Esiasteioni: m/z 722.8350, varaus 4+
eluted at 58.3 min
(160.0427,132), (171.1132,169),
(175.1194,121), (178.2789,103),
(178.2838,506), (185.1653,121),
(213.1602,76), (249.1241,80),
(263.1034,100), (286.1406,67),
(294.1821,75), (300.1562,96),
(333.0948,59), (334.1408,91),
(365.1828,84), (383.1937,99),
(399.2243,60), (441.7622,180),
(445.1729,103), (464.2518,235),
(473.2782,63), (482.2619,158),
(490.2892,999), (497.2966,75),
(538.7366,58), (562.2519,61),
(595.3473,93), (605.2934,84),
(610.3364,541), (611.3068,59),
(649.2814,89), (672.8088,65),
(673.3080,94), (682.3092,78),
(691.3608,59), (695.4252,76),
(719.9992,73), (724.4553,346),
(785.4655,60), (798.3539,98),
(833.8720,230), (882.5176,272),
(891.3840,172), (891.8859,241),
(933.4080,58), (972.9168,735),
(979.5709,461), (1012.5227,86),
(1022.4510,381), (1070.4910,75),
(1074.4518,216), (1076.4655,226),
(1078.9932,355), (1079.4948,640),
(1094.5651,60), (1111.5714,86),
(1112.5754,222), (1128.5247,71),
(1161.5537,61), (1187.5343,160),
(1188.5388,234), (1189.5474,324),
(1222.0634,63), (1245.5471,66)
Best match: GIEFDAVLVYDASEEHYHTEHDRR
ID confidence: high
Alternatives: n/a
Chemical formula: C126H182N36O43 | Error: -1.8 ppm | Intensity explained: 32% | Measured neutral mass: 2887.311 Da | Order not fixed by the main ion series: G1-I2, F4-D5, S13-R23
Peak assignments: 175.1194 is y1, 798.3539 is y12²⁺, 833.8720 is y13²⁺, 891.3840 is y14²⁺, 972.9168 is y15²⁺, 1022.4510 is y16²⁺, 1078.9932 is y17²⁺, 1128.5247 is y18²⁺, 171.1132 is b2, 300.1562 is b3, 562.2519 is b5, 286.1406 is DAV internal, 334.1408 is FDA internal, 399.2243 is DAVL internal, 891.8859 is y14²⁺ M+1, 1079.4948 is y17²⁺ M+1

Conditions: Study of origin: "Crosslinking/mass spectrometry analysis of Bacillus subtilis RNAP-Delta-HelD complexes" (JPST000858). The sample: organism: Bacillus subtilis; material: purified RNA polymerase complex; genotype: RNAP from helD and rpoE (delta) deletion strain; treatment: delta and HelD added; extract: SEC-enriched crosslinked peptides; fraction: SEC fraction 8. Enzyme used for proteolysis: trypsin. Instrument = Orbitrap Fusion Lumos.